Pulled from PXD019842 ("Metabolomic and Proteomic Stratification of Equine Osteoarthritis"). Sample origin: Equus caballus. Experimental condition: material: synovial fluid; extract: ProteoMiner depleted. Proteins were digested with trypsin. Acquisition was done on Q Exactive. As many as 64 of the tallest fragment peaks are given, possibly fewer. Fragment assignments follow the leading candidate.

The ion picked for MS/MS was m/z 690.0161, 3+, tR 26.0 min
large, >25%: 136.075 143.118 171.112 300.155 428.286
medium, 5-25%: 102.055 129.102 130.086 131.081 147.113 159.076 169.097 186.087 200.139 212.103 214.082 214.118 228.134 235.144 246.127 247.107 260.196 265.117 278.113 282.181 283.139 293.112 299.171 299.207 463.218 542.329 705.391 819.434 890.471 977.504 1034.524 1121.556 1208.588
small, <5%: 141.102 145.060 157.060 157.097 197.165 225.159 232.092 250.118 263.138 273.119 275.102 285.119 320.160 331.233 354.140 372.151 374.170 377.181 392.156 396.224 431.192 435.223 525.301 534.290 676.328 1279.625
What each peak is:
immonium E: 102.06
y1-H2O: 129.10
y1-NH3: 130.09
int(AS-CO): 131.08
immonium Y: 136.08
int(PA-CO): 141.10
a2: 143.12
int(SG): 145.06
y1: 147.11
int(VG): 157.10
int(AS): 159.08
int(PA): 169.10
b2: 171.11
int(AN): 186.09
int(NP): 212.10
int(SSG-H2O): 214.08
int(VGG): 214.12
int(GGI): 228.13
int(SSG): 232.09
int(YV-CO): 235.14
int(NY-CO): 250.12
y2: 260.20
int(YV): 263.14
int(EY-CO): 265.12
int(SAN): 273.12
int(EY-H2O): 275.10
int(NY): 278.11
int(PAL): 282.18
int(NPA): 283.14
int(EY): 293.11
int(GGIA): 299.17
b3: 300.16
int(YVG): 320.16
y3: 331.23
int(YVGG): 377.18
int(NYN): 392.16
int(NPAL): 396.22
y4: 428.29
a4: 435.22
b4: 463.22
y5-NH3: 525.30
y5: 542.33
b7: 676.33
y6: 705.39
y7: 819.43
y8: 890.47
y9: 977.50
parent++: 1034.52
y11: 1121.56
y12: 1208.59
y13: 1279.63
Match: GLEYVGGIASSGSANYNPALK (confidence 99%)
Modifications: none
Calculated mass: 2067.0273 Da
Mass error: -0.4 ppm
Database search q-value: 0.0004
Precursor neutral mass: 2067.026 Da